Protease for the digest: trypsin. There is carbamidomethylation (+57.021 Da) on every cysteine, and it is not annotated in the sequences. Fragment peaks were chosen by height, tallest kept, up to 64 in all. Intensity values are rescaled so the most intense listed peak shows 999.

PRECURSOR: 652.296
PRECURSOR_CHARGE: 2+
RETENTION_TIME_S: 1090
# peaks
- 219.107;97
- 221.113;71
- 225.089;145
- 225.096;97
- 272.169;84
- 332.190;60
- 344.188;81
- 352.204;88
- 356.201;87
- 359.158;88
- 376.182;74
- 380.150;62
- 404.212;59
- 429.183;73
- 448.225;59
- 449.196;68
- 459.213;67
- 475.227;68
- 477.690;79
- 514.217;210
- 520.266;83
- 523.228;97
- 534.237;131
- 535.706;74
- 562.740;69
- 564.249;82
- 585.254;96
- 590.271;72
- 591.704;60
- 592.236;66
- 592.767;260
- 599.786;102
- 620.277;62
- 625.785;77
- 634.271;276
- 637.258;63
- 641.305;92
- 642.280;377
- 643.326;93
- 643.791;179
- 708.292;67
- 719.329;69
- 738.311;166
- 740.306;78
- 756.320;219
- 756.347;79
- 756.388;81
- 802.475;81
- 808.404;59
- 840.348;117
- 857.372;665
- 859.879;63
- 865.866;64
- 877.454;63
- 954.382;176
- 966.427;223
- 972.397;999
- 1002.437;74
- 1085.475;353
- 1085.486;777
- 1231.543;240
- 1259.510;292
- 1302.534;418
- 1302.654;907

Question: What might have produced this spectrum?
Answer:
1. AFLDTNGAHQET - near certain, 99%

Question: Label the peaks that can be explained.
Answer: 219.107 = b2; 332.190 = b3; 359.158 = y3-H2O; 376.182 = internal FLD; 429.183 = y8++; 477.690 = y9-H2O++; 514.217 = y4; 534.237 = y10-H2O++; 585.254 = y5; 592.767 = b11++; 642.280 = y6; 643.791 = precursor-NH3++; 719.329 = b7; 738.311 = y7-H2O; 756.320 = y7; 840.348 = y8-NH3; 857.372 = y8; 954.382 = y9-H2O; 972.397 = y9; 1085.486 = y10

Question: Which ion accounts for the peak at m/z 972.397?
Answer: The ion observed at m/z 972.397 is y9. It represents the last 9 residues (DTNGAHQET), charge 1+.

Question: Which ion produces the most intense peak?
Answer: That's y9 at m/z 972.397, in other words the last 9 residues (DTNGAHQET), charge 1+.

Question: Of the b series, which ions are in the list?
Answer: b2, b3, b7 and b11.